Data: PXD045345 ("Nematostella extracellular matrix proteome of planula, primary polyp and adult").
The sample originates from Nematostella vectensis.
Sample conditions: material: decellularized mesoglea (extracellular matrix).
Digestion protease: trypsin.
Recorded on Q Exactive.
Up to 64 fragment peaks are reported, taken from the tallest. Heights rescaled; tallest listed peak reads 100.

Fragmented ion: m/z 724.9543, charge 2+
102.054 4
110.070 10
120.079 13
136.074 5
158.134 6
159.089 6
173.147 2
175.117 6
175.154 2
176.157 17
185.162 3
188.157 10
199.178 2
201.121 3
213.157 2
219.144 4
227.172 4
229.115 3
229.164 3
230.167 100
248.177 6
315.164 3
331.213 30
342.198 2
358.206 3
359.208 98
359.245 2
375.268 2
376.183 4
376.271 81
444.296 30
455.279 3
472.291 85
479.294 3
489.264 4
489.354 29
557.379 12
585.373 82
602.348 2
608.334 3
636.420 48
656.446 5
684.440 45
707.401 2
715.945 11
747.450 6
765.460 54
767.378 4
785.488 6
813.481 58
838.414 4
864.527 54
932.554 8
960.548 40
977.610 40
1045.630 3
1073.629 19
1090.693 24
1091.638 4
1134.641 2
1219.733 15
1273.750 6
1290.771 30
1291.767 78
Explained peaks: y_1 +K(+229.16) at 376.271, y_2 +I at 489.354, y_3 +F at 636.420, y_4 +E at 765.460, y_5 +V at 864.527, y_6 +I at 977.610, y_7 +I at 1090.693, b_1 +(+229.16)-E at 359.208, b_2 +I at 472.291, b_3 +I at 585.373, b_4 +V at 684.440, b_5 +E at 813.481, b_6 +F at 960.548, b_7 +I at 1073.629, y_1-NH3 at 359.245, y_4-H2O at 747.450, a_1 at 331.213, a_2 at 444.296, a_3 at 557.379, a_4 at 656.446, a_5 at 785.488, a_6 at 932.554, a_7 at 1045.630, prec-H2O^2+ at 715.945, internal-IV-CO at 185.162, internal-II-CO at 199.178, internal-VE-CO at 201.121, internal-IV at 213.157, internal-II at 227.172, internal-VE at 229.115, internal-IVE at 342.198, internal-VEF at 376.183, internal-IIVE at 455.279, internal-IVEF at 489.264, immonium E at 102.054, immonium F at 120.079, intact tag at 230.167
Potential peptides:
  (+229.16)-EIIVEFIK(+229.16) (99%)
Precursor mass error: -8.0 ppm | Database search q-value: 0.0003 | Source protein: Pre-mRNA-splicing factor 38 (NEMVEDRAFT_v1g41962, A7SXQ7) | Position in protein: 85-92 | Organism: Nematostella vectensis | Precursor neutral mass: 1447.894 Da | Order not fixed by the main ion series: none